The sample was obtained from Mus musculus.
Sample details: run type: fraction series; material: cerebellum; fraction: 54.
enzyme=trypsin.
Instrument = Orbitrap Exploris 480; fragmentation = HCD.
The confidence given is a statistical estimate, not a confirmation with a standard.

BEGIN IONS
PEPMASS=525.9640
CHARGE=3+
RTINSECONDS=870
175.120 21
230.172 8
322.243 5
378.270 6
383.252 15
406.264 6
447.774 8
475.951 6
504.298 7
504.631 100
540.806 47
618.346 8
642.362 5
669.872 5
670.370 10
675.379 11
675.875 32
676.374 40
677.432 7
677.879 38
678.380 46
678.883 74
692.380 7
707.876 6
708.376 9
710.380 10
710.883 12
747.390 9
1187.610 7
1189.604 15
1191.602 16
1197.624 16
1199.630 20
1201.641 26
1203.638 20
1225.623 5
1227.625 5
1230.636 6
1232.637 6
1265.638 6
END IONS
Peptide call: [TMTpro]-TM[Oxidation]EEASK[TMTpro]R (90%)
Modifications: a TMTpro tag on the N-terminus, oxidation on M2 and a TMTpro tag on K7
Elemental formula: C53[13C]14H116N14[15N]4O22S
Mass error: +7.5 ppm
Explained intensity: 25%
Backbone bonds with an ion: 4 of 7
Source protein: Glycylpeptide N-tetradecanoyltransferase 1 (Nmt1, O70310)
Species: Mus musculus
Order taken from the database: M2-E3, A5-K7
Matched peaks: 175.120 = y1, 378.270 = a1, 383.252 = y4++, 406.264 = b1, 447.774 = y5++, 504.631 = precursor-CH4SO+++, 618.346 = b3-CH4SO, 677.432 = y3-NH3, 692.380 = b7-H2O++